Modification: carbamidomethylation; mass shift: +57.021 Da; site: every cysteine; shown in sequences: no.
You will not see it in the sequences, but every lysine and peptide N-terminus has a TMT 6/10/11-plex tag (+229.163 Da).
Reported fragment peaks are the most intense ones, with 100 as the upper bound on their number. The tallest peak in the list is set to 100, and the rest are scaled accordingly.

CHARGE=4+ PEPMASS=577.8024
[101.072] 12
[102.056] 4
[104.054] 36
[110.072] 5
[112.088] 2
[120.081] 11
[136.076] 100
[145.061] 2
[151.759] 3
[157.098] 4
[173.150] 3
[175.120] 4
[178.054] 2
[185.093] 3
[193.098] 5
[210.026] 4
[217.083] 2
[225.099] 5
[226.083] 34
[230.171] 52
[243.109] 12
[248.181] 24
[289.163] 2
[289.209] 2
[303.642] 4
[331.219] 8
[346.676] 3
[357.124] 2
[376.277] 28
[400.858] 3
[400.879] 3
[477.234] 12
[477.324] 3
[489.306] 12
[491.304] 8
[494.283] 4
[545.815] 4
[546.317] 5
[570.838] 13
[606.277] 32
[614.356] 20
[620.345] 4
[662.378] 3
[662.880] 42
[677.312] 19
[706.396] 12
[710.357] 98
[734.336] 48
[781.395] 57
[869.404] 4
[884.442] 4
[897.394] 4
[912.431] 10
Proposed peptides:
1. SCEAGYSPSYKEDK [confident, 99%]
Modified residues: only the fixed ones | Elemental formula: C92[13C]12H161N20[15N]3O33S | Monoisotopic mass: 2307.1661 Da | Precursor mass error: +6.2 ppm | Intensity explained: 53% | Bonds covered: 12 of 13 | Protein: Cathepsin B (Ctsb, P10605) | Protein's organism: Mus musculus | Observed mass: 2307.180 Da | Residues whose order the peaks leave open: S1-C2
Peak labels: 136.076 imm. Y; 230.171 tag ion; 734.336 b5; 662.880 y7++; 606.277 b3; 376.277 y1; 614.356 y6++; 677.312 b4; 570.838 y5++; 477.234 b2; 706.396 y8++; 489.306 y4++; 491.304 y2; 869.404 a6; 620.345 y3; 157.098 int SP-CO; 102.056 imm. E; 897.394 b6; 185.093 int SP; 289.209 a1

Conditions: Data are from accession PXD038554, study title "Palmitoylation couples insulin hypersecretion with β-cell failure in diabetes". The sample analysed here came from Mus musculus. Sample details: material: pancreatic islets; extract: acyl-RAC palmitoylated protein enrichment. The digestion used trypsin. The mass spectrometer used for acquisition was Q Exactive HF.